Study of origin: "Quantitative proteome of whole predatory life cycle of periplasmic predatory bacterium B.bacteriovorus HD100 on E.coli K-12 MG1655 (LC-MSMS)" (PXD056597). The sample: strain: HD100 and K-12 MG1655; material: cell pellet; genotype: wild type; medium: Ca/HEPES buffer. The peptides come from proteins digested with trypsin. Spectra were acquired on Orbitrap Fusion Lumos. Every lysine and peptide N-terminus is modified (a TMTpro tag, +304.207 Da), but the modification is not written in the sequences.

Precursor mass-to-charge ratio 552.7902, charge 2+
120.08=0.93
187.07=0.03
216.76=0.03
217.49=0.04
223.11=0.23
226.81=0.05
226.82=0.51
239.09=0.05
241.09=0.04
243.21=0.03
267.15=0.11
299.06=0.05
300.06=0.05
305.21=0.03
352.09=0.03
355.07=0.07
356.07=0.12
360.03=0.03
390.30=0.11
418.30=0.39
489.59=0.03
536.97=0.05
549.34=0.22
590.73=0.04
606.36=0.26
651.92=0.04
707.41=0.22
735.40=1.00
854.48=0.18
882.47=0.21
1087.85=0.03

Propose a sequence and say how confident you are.
IMGEFFG (95%)

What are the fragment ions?
735.40 b4; 120.08 imm F; 418.30 b1; 606.36 b3; 223.11 y2; 549.34 b2; 707.41 a4; 882.47 b5; 854.48 a5; 390.30 a1; 187.07 GE internal; 305.21 cleaved tag